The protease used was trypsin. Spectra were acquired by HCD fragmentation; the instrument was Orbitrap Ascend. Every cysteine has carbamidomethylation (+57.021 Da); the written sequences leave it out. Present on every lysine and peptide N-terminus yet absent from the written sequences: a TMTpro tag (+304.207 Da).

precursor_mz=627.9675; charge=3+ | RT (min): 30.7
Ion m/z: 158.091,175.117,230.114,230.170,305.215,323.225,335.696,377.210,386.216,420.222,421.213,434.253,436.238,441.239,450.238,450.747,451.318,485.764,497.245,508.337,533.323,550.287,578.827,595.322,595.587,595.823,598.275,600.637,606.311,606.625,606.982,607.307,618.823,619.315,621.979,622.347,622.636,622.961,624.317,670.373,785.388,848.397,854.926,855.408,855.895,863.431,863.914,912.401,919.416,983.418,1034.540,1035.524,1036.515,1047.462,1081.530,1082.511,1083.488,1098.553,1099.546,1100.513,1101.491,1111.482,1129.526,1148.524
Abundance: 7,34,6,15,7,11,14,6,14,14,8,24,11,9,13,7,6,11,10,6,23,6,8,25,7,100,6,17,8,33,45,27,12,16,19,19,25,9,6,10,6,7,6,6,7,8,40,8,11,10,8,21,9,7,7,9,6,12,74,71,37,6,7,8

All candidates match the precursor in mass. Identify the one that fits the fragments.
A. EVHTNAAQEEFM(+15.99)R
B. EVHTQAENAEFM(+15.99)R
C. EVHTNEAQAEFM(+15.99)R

Answer: B (EVHTQAENAEFM(+15.99)R).

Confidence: 0.99
Peaks accounted for:
| m/z | ion |
|---|---|
| 1099.546 | b7 |
| 175.117 | y1 |
| 607.307 | b8(2+) |
| 434.253 | b1 |
| 533.323 | b2 |
| 621.979 | parent-H2O(3+) |
| 386.216 | b4(2+) |
| 335.696 | b3(2+) |
| 450.238 | b5(2+) |
| 919.416 | y8-CH4SO |
| 485.764 | b6(2+) |
| 670.373 | b3 |
| 983.418 | y8 |
| 441.239 | b5-H2O(2+) |
| 1148.524 | y10-CH4SO |
| 912.401 | y7 |
| 158.091 | y1-NH3 |
| 305.215 | intact tag |
| 598.275 | y4 |
| 1111.482 | y9 |
| 550.287 | b7(2+) |
| 377.210 | b4-H2O(2+) |